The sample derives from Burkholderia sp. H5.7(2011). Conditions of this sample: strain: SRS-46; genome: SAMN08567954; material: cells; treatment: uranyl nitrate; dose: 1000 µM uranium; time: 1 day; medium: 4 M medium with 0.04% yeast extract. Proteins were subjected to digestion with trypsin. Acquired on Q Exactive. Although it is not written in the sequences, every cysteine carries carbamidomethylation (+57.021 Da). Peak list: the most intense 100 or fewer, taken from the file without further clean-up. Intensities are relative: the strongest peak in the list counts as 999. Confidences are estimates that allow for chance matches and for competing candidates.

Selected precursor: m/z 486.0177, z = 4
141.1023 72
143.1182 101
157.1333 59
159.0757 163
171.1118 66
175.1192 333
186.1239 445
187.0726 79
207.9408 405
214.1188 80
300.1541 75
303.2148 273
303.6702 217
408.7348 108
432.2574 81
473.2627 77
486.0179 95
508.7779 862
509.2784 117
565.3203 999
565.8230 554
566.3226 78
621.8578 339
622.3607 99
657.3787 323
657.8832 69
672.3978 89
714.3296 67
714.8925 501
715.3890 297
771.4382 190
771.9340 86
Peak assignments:
175.1192 → y_1
303.2148 → y_2
432.2574 → y_3
408.7348 → y_6^2
473.2627 → y_7^2
508.7779 → y_8^2
565.3203 → y_9^2
621.8578 → y_10^2
657.3787 → y_11^2
714.8925 → y_12^2
771.4382 → y_13^2
214.1188 → b_2
186.1239 → a_2
486.0179 → prec^4
159.0757 → int(DA-CO)
187.0726 → int(DA)
300.1541 → int(DAL)
509.2784 → y_8^2 M+1
565.8230 → y_9^2 M+1
566.3226 → y_9^2 M+2
622.3607 → y_10^2 M+1
657.8832 → y_11^2 M+1
715.3890 → y_12^2 M+1
771.9340 → y_13^2 M+1
Call: NVDALDALLAELRDEKR, probability 99%
Modifications: none
Error: +4.6 ppm
Intensity explained: 85%
Observed mass: 1940.042 Da